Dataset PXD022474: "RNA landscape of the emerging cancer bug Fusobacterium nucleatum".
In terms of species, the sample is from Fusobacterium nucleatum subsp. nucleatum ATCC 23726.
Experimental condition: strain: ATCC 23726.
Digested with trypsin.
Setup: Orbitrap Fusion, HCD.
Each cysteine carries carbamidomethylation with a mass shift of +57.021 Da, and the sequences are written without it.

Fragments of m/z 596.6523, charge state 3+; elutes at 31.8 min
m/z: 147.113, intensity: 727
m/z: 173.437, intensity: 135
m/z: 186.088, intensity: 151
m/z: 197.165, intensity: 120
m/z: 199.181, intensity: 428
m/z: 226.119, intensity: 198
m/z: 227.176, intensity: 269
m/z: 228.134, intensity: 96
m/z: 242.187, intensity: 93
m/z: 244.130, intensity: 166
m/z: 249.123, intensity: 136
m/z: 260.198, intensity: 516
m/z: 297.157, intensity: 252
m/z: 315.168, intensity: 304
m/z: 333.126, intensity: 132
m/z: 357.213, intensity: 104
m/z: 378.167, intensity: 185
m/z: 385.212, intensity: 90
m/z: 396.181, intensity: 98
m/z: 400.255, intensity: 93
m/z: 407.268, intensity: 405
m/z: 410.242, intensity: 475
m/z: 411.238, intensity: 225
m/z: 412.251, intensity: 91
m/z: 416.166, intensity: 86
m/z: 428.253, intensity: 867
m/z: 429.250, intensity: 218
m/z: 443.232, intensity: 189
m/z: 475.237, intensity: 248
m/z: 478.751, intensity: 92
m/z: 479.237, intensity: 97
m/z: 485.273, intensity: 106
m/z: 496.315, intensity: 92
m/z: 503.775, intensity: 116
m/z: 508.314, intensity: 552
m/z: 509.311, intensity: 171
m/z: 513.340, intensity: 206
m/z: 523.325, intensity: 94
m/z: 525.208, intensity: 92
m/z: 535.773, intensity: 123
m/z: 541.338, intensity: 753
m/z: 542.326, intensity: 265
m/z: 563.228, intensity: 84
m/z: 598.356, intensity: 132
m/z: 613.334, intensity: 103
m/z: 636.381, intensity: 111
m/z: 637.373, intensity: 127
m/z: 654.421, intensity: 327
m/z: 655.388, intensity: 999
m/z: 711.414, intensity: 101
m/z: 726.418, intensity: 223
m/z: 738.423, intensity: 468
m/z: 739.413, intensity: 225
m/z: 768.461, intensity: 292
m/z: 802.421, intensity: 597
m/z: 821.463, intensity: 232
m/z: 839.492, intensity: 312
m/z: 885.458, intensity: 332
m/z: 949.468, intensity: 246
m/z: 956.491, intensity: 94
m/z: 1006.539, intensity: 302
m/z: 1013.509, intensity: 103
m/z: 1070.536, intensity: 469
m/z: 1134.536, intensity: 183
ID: ADKILIGGAM(+15.99)M(+15.99)FTFLK
Estimated probability: 0.99
Molecular formula: C82H134N18O22S2
Calculated mass: 1786.9362 Da
Error: -0.6 ppm
Share of listed intensity explained: 72%
Cleavages seen: 12 of 15
Organism: Fusobacterium nucleatum
Order not shown by the fragments: A1-K3
What each peak is: [(147.113, "y(1)"), (186.088, "internal-GGA"), (199.181, "internal-IL-CO"), (227.176, "internal-IL"), (228.134, "internal-IGG"), (242.187, "y(2)-H2O"), (244.130, "internal-DK"), (249.123, "internal-FT"), (260.198, "y(2)"), (297.157, "b(3)-H2O"), (315.168, "b(3)"), (333.126, "internal-GGAM(+15.99)"), (357.213, "internal-DKI"), (400.255, "a(4)"), (407.268, "y(3)"), (410.242, "b(4)-H2O"), (428.253, "b(4)"), (443.232, "y(7)-CH4SO^2+"), (475.237, "y(7)^2+"), (508.314, "y(4)"), (513.340, "a(5)"), (523.325, "b(5)-H2O"), (541.338, "b(5)"), (637.373, "y(5)-H2O"), (654.421, "b(6)"), (655.388, "y(5)"), (738.423, "y(6)-CH4SO"), (768.461, "b(8)"), (802.421, "y(6)"), (839.492, "b(9)"), (885.458, "y(7)-CH4SO"), (956.491, "y(8)-CH4SO"), (1070.536, "y(10)-CH4SO"), (1134.536, "y(10)")]